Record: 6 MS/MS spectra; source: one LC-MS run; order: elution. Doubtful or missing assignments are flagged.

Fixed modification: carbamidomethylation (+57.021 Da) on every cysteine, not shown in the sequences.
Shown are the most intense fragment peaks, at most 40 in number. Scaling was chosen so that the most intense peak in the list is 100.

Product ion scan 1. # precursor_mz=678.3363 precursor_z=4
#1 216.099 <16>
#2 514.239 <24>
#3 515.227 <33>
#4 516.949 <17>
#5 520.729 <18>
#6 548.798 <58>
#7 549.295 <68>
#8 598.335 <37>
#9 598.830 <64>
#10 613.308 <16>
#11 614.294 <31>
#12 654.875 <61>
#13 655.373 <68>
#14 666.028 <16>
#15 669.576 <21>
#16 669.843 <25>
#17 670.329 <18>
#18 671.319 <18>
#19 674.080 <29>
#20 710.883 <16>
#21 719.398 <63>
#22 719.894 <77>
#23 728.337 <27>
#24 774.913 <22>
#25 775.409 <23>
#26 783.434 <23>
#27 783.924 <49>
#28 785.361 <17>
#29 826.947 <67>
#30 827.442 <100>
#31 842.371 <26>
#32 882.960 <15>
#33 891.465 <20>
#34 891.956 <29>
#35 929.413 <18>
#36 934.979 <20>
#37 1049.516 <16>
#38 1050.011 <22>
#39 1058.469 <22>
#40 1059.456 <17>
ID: Q[+0.9840]RNDVGGGGSESQELVPRPGGNNKEK, probability 95%; or QRN[+0.9840]DVGGGGSESQELVPRPGGNNKEK, probability 5%
Too few site-determining ions to place the modification firmly.
Formula: C109H180N38O43 | Share of listed intensity explained: 75% | Residues the ladder does not order: Q1-D4, P17-K26
Peak annotations (best match):
548.80 y10²⁺
598.34 y11²⁺
654.88 y12²⁺
719.40 y13²⁺
783.43 y14²⁺
826.95 y15²⁺
891.47 y16²⁺
934.98 y17²⁺
515.23 b4
614.29 b5
671.32 b6
728.34 b7
785.36 b8
842.37 b9
929.41 b10
1058.47 b11
710.88 y13-NH3²⁺
774.91 y14-NH3²⁺
882.96 y16-NH3²⁺
520.73 b11-H2O²⁺
674.08 precursor-NH3⁴⁺
216.10 int. SQ
549.30 y10²⁺ iso1
655.37 y12²⁺ iso1
719.89 y13²⁺ iso1
775.41 y14-NH3²⁺ iso1
827.44 y15²⁺ iso1

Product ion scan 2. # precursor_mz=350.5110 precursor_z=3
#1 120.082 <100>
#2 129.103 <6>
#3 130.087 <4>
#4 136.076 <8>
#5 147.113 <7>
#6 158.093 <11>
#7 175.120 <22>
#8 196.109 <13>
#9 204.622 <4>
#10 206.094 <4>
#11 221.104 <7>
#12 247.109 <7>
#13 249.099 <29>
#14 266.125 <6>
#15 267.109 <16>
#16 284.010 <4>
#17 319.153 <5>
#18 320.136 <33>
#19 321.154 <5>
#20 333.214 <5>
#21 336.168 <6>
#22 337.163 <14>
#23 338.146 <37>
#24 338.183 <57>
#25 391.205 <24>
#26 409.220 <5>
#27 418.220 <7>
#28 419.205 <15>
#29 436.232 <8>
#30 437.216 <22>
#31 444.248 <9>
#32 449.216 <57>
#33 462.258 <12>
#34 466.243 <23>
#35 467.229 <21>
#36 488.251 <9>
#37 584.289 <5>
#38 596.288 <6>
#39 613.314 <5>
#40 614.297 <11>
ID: Q[+0.9840]HAVFQYR, probability 65%; or QHAVFQ[+0.9840]YR, probability 35%
Too few site-determining ions to place the modification firmly.
Peak annotations (best match):
175.12 y1
338.18 y2
466.24 y3
613.31 y4
267.11 b2
338.15 b3
437.22 b4
584.29 b5
158.09 y1-NH3
321.15 y2-NH3
449.22 y3-NH3
596.29 y4-NH3
249.10 b2-H2O
320.14 b3-H2O
419.21 b4-H2O
409.22 a4
120.08 imm F
136.08 imm Y

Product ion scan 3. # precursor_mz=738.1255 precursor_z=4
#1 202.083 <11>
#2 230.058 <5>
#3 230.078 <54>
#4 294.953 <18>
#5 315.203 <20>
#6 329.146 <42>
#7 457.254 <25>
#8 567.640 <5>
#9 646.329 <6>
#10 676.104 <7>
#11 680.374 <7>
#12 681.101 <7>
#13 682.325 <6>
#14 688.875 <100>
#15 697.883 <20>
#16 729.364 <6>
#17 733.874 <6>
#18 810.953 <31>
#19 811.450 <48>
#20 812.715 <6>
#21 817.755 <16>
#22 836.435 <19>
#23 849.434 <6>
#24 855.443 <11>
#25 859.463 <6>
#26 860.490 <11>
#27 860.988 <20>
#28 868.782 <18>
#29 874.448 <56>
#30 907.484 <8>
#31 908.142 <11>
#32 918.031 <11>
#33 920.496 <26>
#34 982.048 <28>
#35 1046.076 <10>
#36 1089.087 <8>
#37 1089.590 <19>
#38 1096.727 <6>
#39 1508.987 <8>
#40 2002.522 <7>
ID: NDVGGGGSESQELVPRPGGNNKEKEVPAK, probability 90%
Formula: C122H201N39O46 | Share of listed intensity explained: 44% | Residues the ladder does not order: N1-D2, G6-E9, S10-V14, P15-V26, P27-K29
Peak annotations:
315.20 y3
810.95 y15²⁺
1089.09 y20²⁺
836.44 y24³⁺
855.44 y25³⁺
874.45 y26³⁺
230.08 b2
329.15 b3
202.08 a2
733.87 precursor-NH3⁴⁺
811.45 y15²⁺ iso1
1089.59 y20²⁺ iso1

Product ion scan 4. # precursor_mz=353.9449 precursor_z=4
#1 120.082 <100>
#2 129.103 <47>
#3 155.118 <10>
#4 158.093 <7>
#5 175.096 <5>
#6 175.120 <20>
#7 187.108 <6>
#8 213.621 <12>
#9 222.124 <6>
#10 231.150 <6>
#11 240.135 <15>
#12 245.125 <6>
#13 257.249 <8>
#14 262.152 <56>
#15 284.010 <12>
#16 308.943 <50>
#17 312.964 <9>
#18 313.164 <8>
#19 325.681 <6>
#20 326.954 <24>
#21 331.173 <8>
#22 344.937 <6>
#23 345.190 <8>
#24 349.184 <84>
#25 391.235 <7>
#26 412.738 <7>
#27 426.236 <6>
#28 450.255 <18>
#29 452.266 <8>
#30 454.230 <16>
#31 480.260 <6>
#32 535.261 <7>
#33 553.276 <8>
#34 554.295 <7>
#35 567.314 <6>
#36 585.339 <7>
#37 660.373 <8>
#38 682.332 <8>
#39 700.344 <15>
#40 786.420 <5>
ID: EKDVLKFGFSSR, probability 90%
Formula: C64H101N17O19 | Share of listed intensity explained: 58% | Residues the ladder does not order: E1-K6, G8-F9
Peak annotations:
175.12 y1
262.15 y2
349.18 y3
175.10 y3²⁺
553.28 y5
700.34 y6
158.09 y1-NH3
245.13 y2-NH3
331.17 y3-H2O
535.26 y5-H2O
682.33 y6-H2O
240.14 b2-H2O
454.23 b4-H2O
567.31 b5-H2O
450.26 b8-H2O²⁺
480.26 int. KFGF
120.08 imm F

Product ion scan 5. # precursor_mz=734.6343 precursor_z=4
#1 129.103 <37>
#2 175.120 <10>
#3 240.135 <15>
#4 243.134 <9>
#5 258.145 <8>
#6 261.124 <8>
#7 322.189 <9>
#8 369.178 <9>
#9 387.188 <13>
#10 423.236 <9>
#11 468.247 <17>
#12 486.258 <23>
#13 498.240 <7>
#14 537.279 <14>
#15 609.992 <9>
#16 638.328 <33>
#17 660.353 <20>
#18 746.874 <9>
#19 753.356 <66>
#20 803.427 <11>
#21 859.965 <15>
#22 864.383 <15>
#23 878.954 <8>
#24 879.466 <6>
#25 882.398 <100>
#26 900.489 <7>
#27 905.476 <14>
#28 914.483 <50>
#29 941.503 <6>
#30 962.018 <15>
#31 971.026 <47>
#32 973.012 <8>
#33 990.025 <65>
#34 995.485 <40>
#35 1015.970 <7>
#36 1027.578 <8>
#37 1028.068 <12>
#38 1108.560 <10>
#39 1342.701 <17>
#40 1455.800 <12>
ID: EKEVPAKEKPSFELSGALLEDTNTFR, probability 99%
Formula: C130H207N33O44 | Share of listed intensity explained: 70% | Residues the ladder does not order: E1-K2, P5-G16
Peak annotations:
175.12 y1
322.19 y2
423.24 y3
537.28 y4
638.33 y5
753.36 y6
882.40 y7
995.49 y8
498.24 y8²⁺
1108.56 y9
258.15 b2
387.19 b3
486.26 b4
878.95 b16²⁺
914.48 b17²⁺
609.99 b17³⁺
971.03 b18²⁺
1027.58 b19²⁺
864.38 y7-H2O
240.14 b2-H2O
369.18 b3-H2O
468.25 b4-H2O
905.48 b17-H2O²⁺
962.02 b18-H2O²⁺
243.13 int. EL

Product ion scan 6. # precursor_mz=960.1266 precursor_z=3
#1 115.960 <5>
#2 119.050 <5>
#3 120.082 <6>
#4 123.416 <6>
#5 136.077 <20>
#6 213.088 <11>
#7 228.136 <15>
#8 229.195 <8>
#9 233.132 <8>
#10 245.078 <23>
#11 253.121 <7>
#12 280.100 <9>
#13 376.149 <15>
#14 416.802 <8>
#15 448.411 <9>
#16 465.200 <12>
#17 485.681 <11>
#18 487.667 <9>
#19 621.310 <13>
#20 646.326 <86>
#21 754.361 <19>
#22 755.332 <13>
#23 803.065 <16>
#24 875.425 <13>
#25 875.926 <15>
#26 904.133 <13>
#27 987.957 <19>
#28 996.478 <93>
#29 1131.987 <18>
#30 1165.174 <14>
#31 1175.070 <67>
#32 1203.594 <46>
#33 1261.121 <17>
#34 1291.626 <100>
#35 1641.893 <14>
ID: EDLNGPFLNQLETDPSLDMKEQSTR at M+1, probability 90%
Formula: C121H193N33O46S | Share of listed intensity explained: 69% | Residues the ladder does not order: E1-D2, L3-N4, P6-L8, N9-Q10, L11-E12, T13-D14, P15-R25
Peak annotations:
1291.63 y11
646.33 y11²⁺
754.36 y13²⁺
875.43 y15²⁺
996.48 y17²⁺
1175.07 y20²⁺
1203.59 y21²⁺
245.08 b2
987.96 y17-NH3²⁺
755.33 b7-H2O
213.09 int. DP
228.14 int. LN
120.08 imm F
875.93 y15²⁺ iso1

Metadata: Sample species: Homo sapiens. Enzyme used for proteolysis: trypsin. Fragmentation was carried out by HCD.